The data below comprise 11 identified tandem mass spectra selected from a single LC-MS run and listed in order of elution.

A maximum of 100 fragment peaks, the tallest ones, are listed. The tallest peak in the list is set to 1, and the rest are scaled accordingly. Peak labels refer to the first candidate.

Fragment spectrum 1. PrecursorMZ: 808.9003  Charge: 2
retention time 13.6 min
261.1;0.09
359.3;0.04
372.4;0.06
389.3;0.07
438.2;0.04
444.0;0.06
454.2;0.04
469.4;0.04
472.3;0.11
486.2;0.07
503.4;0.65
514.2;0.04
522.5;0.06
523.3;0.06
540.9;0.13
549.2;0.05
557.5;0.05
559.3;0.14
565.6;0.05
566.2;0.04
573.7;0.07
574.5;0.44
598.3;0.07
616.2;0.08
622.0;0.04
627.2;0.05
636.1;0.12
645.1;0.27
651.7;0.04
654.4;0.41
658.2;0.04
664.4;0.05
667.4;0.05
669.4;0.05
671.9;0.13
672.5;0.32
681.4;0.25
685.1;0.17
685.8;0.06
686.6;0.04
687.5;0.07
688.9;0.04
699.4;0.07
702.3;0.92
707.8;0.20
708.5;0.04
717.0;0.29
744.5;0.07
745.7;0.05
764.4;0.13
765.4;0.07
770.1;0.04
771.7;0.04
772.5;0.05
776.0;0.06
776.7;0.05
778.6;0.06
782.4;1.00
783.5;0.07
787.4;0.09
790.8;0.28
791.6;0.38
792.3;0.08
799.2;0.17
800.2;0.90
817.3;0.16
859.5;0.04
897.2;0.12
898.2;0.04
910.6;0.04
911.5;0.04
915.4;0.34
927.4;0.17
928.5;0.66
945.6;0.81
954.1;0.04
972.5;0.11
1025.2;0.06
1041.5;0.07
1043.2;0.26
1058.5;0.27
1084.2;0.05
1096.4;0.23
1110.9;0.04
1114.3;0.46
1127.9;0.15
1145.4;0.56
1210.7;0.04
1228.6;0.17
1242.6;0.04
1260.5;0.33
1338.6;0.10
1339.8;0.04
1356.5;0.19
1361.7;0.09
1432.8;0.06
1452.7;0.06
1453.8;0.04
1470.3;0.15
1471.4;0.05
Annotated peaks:
261.1: y2
389.3: y3
454.2: b5-H2O
472.3: b5
486.2: y4-NH3
503.4: y4
559.3: b6
574.5: y5
645.1: y6
654.4: b7-H2O
672.5: b7
681.4: y13++
702.3: y7
707.8: y14-H2O++
717.0: y14++
782.4: b8-H2O
817.3: y8
915.4: b9
927.4: y9-H2O
945.6: y9
972.5: b10
1041.5: y10-NH3
1043.2: b11
1058.5: y10
1096.4: b12-H2O
1114.3: b12
1145.4: y11
1210.7: b13-H2O
1228.6: b13
1242.6: y12-H2O
1260.5: y12
1338.6: b14-H2O
1339.8: b14-H2O M+1
1356.5: b14
1361.7: y13
1452.7: b15-H2O
1453.8: b15-H2O M+1
Candidates, best first:
1. IAATDSLQN[Deamidated]GAANQNK - 99%
Measured neutral mass: 1615.786 Da

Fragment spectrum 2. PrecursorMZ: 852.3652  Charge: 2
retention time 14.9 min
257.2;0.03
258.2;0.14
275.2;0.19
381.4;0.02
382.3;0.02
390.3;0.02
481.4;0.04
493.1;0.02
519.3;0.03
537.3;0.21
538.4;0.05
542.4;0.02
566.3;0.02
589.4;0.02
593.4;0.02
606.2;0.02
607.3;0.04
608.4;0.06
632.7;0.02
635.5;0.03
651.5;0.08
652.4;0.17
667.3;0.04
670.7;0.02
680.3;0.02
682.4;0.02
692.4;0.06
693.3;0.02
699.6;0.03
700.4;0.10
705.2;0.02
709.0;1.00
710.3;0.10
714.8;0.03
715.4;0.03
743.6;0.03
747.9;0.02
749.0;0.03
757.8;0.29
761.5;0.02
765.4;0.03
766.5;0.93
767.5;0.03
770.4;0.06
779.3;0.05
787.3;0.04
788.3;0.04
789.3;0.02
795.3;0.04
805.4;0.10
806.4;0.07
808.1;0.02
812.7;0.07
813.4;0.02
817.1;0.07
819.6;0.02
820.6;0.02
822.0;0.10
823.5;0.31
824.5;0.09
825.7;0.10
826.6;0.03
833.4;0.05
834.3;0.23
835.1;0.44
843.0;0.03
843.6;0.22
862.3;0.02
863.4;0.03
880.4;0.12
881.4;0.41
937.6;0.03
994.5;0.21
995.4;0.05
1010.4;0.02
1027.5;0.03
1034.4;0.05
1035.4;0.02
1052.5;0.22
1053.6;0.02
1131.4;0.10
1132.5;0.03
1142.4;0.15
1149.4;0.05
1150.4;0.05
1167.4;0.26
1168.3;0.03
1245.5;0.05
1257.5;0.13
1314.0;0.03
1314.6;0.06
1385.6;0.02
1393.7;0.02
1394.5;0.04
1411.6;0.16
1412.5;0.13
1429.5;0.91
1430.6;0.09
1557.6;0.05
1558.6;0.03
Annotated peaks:
257.2: y2-H2O
258.2: y2-NH3
275.2: y2
390.3: y3
519.3: y4-H2O
537.3: y4
538.4: y4 M+1
652.4: y5
680.3: y12++
692.4: b7-H2O
709.0: y13++
710.3: b7
766.5: y14++
805.4: b8-H2O
823.5: b8
843.6: precursor-H2O++
880.4: b9
881.4: y8
937.6: b10
994.5: y9
995.4: y9 M+1
1034.4: b11-H2O
1052.5: b11
1053.6: b11 M+1
1131.4: y10
1132.5: y10 M+1
1150.4: b12-NH3
1167.4: b12
1168.3: b12 M+1
1314.6: b13
1411.6: b14-H2O
1429.5: b14
1430.6: b14 M+1
1557.6: b15
1558.6: b15 M+1
Candidates, best first:
1. ATN[Deamidated]GNNHLGGDDFDQK - 95%
Measured neutral mass: 1702.716 Da

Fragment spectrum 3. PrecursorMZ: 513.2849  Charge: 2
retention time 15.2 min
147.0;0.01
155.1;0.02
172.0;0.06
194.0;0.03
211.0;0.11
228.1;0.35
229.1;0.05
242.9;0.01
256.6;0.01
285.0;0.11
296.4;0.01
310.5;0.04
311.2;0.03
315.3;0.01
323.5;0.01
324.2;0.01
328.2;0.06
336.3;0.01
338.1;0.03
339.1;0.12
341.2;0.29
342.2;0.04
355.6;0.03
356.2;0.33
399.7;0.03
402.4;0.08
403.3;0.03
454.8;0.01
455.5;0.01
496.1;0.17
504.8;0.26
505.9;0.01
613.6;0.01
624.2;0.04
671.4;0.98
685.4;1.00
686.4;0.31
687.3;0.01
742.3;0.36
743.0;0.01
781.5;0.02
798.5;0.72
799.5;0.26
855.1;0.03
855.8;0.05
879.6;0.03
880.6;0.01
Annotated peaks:
211.0: b2-NH3
228.1: b2
341.2: b3
399.7: y8++
402.4: y4
403.3: y4 M+1
624.2: b6
685.4: y7
686.4: y7 M+1
798.5: y8
799.5: y8 M+1
879.6: b9
880.6: b9 M+1
Candidates, best first:
1. VQLPADSPAK - 99%
Measured neutral mass: 1024.555 Da

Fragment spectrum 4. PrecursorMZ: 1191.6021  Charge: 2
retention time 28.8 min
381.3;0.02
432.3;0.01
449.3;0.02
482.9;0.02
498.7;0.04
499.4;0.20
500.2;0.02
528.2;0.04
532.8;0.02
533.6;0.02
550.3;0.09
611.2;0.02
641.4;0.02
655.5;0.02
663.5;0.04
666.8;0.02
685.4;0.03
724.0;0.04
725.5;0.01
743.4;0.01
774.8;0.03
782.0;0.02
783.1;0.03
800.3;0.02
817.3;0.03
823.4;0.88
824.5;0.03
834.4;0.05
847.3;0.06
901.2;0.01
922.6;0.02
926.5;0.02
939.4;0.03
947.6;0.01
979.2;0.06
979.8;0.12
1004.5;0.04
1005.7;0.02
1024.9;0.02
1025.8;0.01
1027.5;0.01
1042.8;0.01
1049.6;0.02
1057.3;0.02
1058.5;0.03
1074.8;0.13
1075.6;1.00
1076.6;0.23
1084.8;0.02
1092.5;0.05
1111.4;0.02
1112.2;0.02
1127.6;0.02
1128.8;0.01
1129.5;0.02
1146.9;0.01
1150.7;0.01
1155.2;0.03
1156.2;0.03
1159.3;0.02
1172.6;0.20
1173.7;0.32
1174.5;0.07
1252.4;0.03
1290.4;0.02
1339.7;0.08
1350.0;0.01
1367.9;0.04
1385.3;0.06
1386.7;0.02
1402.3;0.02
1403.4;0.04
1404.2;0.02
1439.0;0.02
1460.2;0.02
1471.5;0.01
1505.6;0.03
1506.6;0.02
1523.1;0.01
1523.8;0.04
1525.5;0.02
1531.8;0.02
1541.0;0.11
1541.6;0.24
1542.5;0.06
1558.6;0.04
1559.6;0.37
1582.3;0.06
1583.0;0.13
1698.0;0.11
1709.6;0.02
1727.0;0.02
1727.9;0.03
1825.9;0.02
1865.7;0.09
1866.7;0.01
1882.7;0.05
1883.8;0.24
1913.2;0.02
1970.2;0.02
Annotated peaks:
499.4: y5
655.5: y7
685.4: b8
823.4: y9
824.5: y9 M+1
922.6: y10
979.8: y11
1074.8: y12-H2O
1075.6: y12-NH3
1076.6: y12-NH3 M+1
1092.5: y12
1290.4: b14
1339.7: y14
1403.4: b15
1541.6: b17-H2O
1542.5: b17-H2O M+1
1559.6: b17
1583.0: y17
1698.0: y18
1709.6: b19-H2O
1727.9: b19
1865.7: b21-H2O
1866.7: b21-H2O M+1
1883.8: b21
Candidates, best first:
1. GAGVQGSQN[Deamidated]GSVSC[Carbamidomethyl]IGVPAGVPGGIR - 99%
Measured neutral mass: 2381.190 Da

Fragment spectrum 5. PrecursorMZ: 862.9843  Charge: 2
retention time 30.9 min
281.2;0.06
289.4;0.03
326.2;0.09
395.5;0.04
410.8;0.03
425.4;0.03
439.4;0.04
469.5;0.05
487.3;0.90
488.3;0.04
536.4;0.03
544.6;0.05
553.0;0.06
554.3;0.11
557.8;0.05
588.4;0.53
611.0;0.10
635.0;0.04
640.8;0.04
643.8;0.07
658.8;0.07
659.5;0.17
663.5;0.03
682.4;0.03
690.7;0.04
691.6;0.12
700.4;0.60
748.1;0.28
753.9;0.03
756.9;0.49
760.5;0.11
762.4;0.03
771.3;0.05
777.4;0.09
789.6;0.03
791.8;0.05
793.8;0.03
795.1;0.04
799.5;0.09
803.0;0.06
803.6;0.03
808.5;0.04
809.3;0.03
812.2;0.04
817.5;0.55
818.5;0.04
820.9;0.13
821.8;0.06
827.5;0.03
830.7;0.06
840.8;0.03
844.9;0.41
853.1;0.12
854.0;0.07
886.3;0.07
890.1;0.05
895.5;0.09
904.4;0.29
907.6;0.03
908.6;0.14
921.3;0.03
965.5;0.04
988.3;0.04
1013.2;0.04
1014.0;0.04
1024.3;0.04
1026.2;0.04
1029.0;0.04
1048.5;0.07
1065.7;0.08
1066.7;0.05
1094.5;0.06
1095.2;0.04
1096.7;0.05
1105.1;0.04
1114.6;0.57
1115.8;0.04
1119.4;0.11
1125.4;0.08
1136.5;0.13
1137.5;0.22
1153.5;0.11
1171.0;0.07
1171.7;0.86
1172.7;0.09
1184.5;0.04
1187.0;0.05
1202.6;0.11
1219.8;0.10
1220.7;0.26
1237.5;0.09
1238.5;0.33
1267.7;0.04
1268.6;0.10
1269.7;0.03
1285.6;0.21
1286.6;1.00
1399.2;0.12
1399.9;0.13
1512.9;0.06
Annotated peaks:
289.4: y3
326.2: b3
439.4: b4
487.3: y5
488.3: y5 M+1
536.4: b5-H2O
554.3: b5
588.4: y6
659.5: y7
691.6: b7-NH3 or y15-H2O++
700.4: y15++
748.1: y16-H2O++
756.9: y16++
760.5: y8
799.5: y9-H2O
803.6: b8-H2O
817.5: y9
818.5: y9 M+1
904.4: y10
908.6: b9
965.5: b10
1048.5: b11-H2O
1096.7: y12-H2O
1114.6: y12
1137.5: b12
1153.5: y13-H2O
1171.7: y13
1172.7: y13 M+1
1220.7: b13-H2O
1238.5: b13
1268.6: y14-H2O
1286.6: y14
1399.9: y15
1512.9: y16
Candidates, best first:
1. IVIIN[Deamidated]GPLSGTATPTGGR - 99%
Measured neutral mass: 1723.954 Da

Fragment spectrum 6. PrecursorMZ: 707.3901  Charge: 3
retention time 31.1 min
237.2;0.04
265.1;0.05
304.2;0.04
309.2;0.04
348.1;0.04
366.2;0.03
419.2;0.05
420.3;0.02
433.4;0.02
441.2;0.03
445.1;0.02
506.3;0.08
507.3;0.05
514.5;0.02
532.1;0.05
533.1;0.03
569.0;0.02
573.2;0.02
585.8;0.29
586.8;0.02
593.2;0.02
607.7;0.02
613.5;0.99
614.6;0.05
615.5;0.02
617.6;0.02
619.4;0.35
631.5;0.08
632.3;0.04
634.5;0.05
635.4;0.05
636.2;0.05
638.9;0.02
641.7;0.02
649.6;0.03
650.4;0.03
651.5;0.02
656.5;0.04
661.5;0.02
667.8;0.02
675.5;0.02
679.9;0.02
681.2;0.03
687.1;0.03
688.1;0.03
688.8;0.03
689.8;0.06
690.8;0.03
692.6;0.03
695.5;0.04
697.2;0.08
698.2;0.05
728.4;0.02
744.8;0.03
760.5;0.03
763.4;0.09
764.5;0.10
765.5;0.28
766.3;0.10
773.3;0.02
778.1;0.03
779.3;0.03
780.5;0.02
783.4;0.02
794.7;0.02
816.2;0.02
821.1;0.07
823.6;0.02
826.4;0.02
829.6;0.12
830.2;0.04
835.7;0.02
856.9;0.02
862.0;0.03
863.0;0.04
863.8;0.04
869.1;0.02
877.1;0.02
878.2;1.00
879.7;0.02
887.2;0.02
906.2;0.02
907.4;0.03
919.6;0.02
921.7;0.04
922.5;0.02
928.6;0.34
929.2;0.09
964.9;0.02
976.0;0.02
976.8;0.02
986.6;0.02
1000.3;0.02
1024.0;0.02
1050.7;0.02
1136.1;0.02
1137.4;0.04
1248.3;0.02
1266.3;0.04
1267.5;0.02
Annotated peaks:
265.1: b2
304.2: y2
348.1: b3-H2O
366.2: b3
585.8: y16+++
613.5: y17-H2O+++
619.4: b12-H2O++ or y17+++
638.9: y11++
728.4: y6
765.5: y14++
829.6: y15++
878.2: y16++
928.6: y17++
Candidates, best first:
1. TYTPQPGVILGQHITPIER - 99%
Measured neutral mass: 2119.148 Da

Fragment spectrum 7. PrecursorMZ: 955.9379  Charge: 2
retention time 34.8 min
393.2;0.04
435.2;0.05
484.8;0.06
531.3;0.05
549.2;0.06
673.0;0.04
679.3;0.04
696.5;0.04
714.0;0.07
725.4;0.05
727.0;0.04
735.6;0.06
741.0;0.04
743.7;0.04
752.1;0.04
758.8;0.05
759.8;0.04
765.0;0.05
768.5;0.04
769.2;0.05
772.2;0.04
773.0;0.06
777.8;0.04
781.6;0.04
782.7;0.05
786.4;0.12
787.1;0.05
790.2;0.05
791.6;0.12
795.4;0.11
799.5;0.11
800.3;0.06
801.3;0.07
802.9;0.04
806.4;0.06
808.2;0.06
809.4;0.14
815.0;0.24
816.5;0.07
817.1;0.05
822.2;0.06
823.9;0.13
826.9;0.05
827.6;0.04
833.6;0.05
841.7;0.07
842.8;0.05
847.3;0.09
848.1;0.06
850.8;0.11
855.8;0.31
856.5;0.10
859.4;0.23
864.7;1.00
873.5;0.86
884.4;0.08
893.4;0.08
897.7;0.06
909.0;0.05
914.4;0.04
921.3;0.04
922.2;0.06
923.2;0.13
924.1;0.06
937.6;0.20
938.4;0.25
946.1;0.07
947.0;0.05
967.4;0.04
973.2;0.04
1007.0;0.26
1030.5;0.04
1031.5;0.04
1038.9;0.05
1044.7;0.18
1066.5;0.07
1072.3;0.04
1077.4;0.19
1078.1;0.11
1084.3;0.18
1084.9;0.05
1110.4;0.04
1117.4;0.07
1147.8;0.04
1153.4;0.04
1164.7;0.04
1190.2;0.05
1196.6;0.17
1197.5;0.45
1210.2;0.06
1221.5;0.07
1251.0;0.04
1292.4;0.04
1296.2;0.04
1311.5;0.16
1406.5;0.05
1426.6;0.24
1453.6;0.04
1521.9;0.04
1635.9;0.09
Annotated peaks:
795.4: b15++
809.4: y7-H2O or y16-H2O++
823.9: b16++
873.5: b17++ or y17-H2O++
884.4: b9
967.4: b10-H2O
1066.5: b11-H2O
1084.3: b11
1197.5: b12
1221.5: y11
1311.5: b13
1406.5: y13
1426.6: b14
1635.9: y16
Candidates, best first:
1. FQGGDNAGHTVINDYGVF - 99%
Measured neutral mass: 1909.861 Da

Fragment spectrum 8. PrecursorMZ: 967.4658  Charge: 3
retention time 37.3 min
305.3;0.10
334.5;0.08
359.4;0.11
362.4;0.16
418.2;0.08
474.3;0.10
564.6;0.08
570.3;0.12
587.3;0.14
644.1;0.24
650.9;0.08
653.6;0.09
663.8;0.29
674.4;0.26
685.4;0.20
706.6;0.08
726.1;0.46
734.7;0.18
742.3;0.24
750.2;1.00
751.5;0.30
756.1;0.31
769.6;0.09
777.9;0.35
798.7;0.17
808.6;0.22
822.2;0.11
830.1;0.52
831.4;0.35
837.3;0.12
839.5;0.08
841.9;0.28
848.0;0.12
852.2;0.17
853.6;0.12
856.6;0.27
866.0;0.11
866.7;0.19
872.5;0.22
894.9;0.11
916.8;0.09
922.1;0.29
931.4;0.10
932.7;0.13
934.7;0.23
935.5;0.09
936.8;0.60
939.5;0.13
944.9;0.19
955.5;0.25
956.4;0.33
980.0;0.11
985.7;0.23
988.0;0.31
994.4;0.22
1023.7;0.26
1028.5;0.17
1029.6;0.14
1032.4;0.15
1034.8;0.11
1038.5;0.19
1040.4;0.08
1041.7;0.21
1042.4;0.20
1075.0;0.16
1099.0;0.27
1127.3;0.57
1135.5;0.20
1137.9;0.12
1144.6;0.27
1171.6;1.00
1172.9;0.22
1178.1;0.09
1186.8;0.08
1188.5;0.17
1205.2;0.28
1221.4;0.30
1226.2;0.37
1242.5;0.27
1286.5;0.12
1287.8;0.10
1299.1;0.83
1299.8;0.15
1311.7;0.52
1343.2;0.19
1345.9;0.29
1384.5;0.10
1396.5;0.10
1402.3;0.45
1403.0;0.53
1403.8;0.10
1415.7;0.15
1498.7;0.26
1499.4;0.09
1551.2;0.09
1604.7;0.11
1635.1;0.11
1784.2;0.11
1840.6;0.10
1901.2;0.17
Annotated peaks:
305.3: y3
685.4: b6
742.3: y7
750.2: y16++ or b13++
830.1: y17++
839.5: y9-NH3
856.6: y9 or y18-H2O++
936.8: b17++
994.4: b18++
1028.5: y11
1029.6: y11 M+1
1040.4: b9
1127.3: y12
1171.6: b10
1242.5: b11
1384.5: b12-H2O or y15-NH3
1498.7: y16
Candidates, best first:
1. LADTHFIELMAC[Carbamidomethyl]PGGC[Carbamidomethyl]VN[Deamidated]GGGQPIVSAK - 98%
Measured neutral mass: 2899.376 Da

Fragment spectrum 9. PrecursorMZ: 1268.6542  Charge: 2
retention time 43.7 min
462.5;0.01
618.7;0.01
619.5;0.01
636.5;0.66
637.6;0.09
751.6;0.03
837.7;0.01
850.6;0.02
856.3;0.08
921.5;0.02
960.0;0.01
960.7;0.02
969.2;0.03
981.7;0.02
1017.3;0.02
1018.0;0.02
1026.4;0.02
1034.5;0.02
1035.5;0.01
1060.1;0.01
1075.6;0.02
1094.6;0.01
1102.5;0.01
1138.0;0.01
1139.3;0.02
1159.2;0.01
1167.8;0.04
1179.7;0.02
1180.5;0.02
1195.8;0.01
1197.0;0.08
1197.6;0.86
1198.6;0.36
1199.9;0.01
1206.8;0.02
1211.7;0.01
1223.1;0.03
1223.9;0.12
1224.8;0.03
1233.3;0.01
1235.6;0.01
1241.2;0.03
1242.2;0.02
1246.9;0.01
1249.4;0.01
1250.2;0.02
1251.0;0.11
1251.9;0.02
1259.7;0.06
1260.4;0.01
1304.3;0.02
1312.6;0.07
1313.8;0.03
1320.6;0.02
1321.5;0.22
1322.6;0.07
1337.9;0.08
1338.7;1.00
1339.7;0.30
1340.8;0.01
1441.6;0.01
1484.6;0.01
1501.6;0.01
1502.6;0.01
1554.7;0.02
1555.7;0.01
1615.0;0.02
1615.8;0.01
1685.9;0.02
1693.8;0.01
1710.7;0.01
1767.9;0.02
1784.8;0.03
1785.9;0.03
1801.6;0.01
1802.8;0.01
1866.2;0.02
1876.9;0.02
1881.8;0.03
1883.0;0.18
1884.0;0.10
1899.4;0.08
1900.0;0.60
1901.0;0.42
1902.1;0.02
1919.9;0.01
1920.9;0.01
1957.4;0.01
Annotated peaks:
636.5: y6
637.6: y6 M+1
751.6: y7
850.6: y8
856.3: y15++
921.5: y9
969.2: y17++
981.7: b9
1167.8: y21++
1197.6: y11
1198.6: y11 M+1
1206.8: b11-NH3
1223.9: b11
1224.8: b11 M+1
1312.6: y12
1313.8: y12 M+1
1321.5: b12-NH3
1322.6: b12-NH3 M+1
1338.7: b12
1339.7: b12 M+1
1685.9: b15
1784.8: b16
1785.9: b16 M+1
1881.8: b17-H2O
1883.0: b17-NH3
1884.0: b17-NH3 M+1
1900.0: b17
1901.0: b17 M+1
Candidates, best first:
1. NSGLINPERIEDYLAVDGYVAAR picked at isotope +1 - 99%
Measured neutral mass: 2535.294 Da (M+1 peak)

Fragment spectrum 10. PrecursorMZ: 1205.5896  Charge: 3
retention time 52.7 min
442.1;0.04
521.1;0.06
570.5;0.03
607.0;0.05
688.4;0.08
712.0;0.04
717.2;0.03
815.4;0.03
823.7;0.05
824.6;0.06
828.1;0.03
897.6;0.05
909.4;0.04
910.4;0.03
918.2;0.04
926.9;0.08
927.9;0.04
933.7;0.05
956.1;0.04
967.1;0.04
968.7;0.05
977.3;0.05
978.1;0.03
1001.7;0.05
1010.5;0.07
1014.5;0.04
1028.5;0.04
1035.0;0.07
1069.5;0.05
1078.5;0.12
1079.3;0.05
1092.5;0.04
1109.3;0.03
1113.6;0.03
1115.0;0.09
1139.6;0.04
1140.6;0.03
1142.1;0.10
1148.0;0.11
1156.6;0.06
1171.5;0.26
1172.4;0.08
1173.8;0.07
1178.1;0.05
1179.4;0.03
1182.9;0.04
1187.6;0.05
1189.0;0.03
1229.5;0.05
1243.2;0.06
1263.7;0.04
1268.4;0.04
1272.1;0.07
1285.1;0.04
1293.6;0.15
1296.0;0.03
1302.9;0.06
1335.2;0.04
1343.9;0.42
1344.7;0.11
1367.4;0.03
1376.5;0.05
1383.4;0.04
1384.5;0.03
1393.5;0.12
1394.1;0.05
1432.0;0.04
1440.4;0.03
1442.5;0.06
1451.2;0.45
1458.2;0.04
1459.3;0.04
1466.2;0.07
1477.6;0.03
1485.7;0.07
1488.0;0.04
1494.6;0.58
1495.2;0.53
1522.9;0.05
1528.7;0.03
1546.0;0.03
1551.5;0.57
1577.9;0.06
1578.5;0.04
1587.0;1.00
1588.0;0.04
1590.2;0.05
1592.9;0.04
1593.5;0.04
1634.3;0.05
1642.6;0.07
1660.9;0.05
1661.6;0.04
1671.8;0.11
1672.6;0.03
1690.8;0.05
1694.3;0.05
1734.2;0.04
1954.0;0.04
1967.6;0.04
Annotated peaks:
570.5: y6
897.6: y17++
1010.5: b11-H2O
1028.5: b11
1035.0: y19++
1078.5: y20++
1115.0: y31+++
1139.6: b12-H2O
1140.6: b12-H2O M+1
1142.1: y32-H2O+++
1148.0: y32+++
1171.5: y21++
1293.6: y23++
1343.9: y24++
1393.5: y25++
1451.2: y26++
1494.6: y27++
1522.9: b28++
1551.5: y28++
1587.0: y29++
1660.9: b16
1671.8: y31++
1954.0: y18
Candidates, best first:
1. TAVGIAISDVTEDWSDC[Carbamidomethyl]FGTIYGDDLKNPAALAK picked at isotope +1 - 99%
Measured neutral mass: 3613.747 Da (M+1 peak)

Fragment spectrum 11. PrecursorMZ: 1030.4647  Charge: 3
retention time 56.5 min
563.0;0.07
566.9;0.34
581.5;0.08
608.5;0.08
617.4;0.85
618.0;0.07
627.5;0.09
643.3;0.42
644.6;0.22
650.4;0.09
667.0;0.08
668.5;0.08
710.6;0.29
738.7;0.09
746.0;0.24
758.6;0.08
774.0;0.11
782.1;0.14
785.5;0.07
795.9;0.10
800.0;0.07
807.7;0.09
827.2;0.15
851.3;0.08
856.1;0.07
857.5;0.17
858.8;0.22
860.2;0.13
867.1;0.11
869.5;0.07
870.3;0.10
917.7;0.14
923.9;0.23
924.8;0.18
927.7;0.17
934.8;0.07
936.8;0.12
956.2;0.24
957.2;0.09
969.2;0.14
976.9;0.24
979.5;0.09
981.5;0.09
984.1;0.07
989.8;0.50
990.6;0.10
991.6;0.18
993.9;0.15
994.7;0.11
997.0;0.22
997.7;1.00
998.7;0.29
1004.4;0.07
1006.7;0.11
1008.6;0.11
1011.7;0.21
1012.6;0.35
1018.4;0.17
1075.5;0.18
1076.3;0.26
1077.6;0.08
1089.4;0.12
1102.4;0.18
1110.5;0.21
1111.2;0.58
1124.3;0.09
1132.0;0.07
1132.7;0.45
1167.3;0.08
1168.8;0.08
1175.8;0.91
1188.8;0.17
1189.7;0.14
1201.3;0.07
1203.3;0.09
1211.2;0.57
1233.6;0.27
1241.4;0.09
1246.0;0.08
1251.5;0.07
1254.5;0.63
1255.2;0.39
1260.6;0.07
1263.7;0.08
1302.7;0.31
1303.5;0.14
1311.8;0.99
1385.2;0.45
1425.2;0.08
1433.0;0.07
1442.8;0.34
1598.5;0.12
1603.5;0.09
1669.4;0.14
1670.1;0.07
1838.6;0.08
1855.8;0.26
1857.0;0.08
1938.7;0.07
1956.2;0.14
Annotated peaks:
566.9: y10++
581.5: b5
627.5: y5
650.4: b6-H2O
667.0: y12++
668.5: b6
710.6: y13++
746.0: y14++
785.5: y7
800.0: b14++
851.3: b8-NH3
867.1: y16++
989.8: y18++
997.7: b9
998.7: b9 M+1
1110.5: b10
1111.2: y20++
1132.7: y10
1175.8: y21++
1203.3: b22++
1211.2: y22++
1233.6: y11
1241.4: b11
1254.5: y23++
1302.7: y24-H2O++
1311.8: y24++
1385.2: y25++
1442.8: y26++
1855.8: b17
Candidates, best first:
1. GFDFNSAEEIMDEIASVTPSYTGVSHER picked at isotope +1 - 99%
Measured neutral mass: 3088.372 Da (M+1 peak)

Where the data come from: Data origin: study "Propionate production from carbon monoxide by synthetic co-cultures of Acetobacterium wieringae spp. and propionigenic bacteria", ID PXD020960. Species listed for the study: Acetobacterium wieringae and Anaerotignum neopropionicum DSM 3847. Experimental condition: strain: Acetobacterium wieringae strain JM + Anaerotignum neopropionicum DSM 3847; material: cell pellet; treatment: carbon monoxide with 20 mM acetate; medium: basal medium with 1 mM formate, 0.1 g/L yeast extract, 20 mM acetate, CO/N2/CO2 (50:30:20) headspace; time: day 4; extract: SDS lysate, in-gel trypsin digest; fraction: gel slice 2. Protease: trypsin. Recorded with CID fragmentation (instrument: LTQ Orbitrap). Fragment tolerance: 0.5 m/z.